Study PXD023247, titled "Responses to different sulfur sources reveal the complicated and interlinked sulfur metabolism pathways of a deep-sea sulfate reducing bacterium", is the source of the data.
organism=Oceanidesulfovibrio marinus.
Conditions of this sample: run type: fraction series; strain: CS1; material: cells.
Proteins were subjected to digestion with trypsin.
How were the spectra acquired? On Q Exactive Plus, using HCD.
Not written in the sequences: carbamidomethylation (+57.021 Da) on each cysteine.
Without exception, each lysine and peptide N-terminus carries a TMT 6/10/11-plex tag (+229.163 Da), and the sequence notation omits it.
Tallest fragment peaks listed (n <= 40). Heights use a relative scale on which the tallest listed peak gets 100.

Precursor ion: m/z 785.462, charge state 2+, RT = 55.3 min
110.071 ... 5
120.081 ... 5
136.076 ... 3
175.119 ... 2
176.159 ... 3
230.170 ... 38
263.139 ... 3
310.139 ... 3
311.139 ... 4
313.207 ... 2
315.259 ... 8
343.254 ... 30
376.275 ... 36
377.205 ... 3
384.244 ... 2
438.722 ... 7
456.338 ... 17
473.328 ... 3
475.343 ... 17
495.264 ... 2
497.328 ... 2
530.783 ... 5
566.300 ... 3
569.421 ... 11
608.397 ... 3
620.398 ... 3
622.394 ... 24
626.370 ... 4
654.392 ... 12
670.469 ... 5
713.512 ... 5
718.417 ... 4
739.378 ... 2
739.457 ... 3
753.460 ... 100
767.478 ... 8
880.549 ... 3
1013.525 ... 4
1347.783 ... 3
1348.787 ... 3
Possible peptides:
  M[Oxidation]ALELFKPF [75%]
  something unlisted [25%]
Observed mass: 1568.909 Da
Fragment ions:
110.071 ... 5 <unknown>
120.081 ... 5 <imm F>
136.076 ... 3 <unknown>
175.119 ... 2 <unknown>
176.159 ... 3 <unknown>
230.170 ... 38 <whole tag>
263.139 ... 3 <y2>
310.139 ... 3 <unknown>
311.139 ... 4 <unknown>
313.207 ... 2 <unknown>
315.259 ... 8 <unknown>
343.254 ... 30 <unknown>
376.275 ... 36 <unknown>
377.205 ... 3 <b1>
384.244 ... 2 <b2-CH4SO>
438.722 ... 7 <unknown>
456.338 ... 17 <unknown>
473.328 ... 3 <unknown>
475.343 ... 17 <unknown>
495.264 ... 2 <unknown>
497.328 ... 2 <b3-CH4SO>
530.783 ... 5 <unknown>
566.300 ... 3 <unknown>
569.421 ... 11 <unknown>
608.397 ... 3 <unknown>
620.398 ... 3 <y3>
622.394 ... 24 <unknown>
626.370 ... 4 <b4-CH4SO>
654.392 ... 12 <b7(2+)>
670.469 ... 5 <unknown>
713.512 ... 5 <unknown>
718.417 ... 4 <unknown>
739.378 ... 2 <unknown>
739.457 ... 3 <b5-CH4SO>
753.460 ... 100 <precursor-CH4SO(2+)>
767.478 ... 8 <unknown>
880.549 ... 3 <y5>
1013.525 ... 4 <unknown>
1347.783 ... 3 <unknown>
1348.787 ... 3 <unknown>